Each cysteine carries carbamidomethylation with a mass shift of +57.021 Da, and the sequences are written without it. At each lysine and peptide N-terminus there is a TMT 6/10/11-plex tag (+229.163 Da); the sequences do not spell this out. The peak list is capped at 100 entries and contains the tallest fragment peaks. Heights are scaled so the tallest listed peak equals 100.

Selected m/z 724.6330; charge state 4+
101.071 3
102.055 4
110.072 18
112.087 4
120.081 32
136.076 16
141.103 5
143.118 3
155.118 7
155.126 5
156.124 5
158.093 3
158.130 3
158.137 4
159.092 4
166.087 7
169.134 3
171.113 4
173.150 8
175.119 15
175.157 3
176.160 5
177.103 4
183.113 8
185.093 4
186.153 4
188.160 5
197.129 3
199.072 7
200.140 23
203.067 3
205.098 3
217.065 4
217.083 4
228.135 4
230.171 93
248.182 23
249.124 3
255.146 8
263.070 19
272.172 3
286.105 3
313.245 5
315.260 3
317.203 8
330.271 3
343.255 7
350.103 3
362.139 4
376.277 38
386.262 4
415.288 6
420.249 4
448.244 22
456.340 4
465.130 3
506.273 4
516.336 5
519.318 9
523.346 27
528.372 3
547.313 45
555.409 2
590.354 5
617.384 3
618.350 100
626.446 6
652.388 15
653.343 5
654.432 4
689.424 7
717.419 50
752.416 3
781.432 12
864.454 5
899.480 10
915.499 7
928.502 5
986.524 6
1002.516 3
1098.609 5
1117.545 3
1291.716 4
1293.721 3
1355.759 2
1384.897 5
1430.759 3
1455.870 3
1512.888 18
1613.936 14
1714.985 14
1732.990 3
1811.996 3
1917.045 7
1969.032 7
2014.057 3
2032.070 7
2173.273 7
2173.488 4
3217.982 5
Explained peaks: y1 (376.277), y2 (523.346), y3 (652.388), y4 (781.432), y5 (928.502), y7 (1098.609), y8 (1455.870), y9 (1512.888), y10 (1613.936), y11 (1714.985), y13 (1917.045), y14 (2032.070), b1 (317.203), b2 (448.244), b3 (547.313), b4 (618.350), b5 (717.419), b6 (864.454), y12-H2O (1811.996), y14-H2O (2014.057), b8-CH4SO (1002.516), b9-CH4SO (1117.545), a2 (420.249), a3 (519.318), a4 (590.354), a5 (689.424), int. VA-CO (143.118), int. VA (171.113), int. GF-CO (177.103), int. DT-H2O (199.072), int. DS (203.067), int. GF (205.098), int. DT (217.083), int. M[Oxidation]D (263.070), int. M[Oxidation]DS (350.103), int. VM[Oxidation]D (362.139), int. GK (415.288), int. M[Oxidation]DSD (465.130), int. TGK (516.336), int. GKL (528.372), int. TTGK (617.384), immonium E (102.055), immonium F (120.081), whole tag (230.171)
Assignment: SMVAVM[Oxidation]DSDTTGKLGFEEFK (prob. 0.99)
Mods: oxidation on M6; Calculated mass: 2894.5014 Da; Precursor mass error: +0.5 ppm; Explained intensity: 66%; Bonds covered: 17 of 19; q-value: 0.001; Taxon: Homo sapiens

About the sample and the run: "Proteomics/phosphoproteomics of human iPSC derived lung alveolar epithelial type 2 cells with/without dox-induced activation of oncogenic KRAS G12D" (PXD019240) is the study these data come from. The sample was prepared from Homo sapiens. Sample conditions: strain: iPSC line with NKX2-1 GFP and SFTPC tdTomato reporters; material: iPSC-derived alveolar epithelial type 2 cells; genotype: doxycycline-inducible KRAS G12D in AAVS1; extract: whole proteome; tmt mix: doxycycline vs vehicle. Peptides were generated by digestion with trypsin. Instrument used: Q Exactive HF-X. Fragment peaks have been charge-reduced to 1+ wherever their charge could be determined.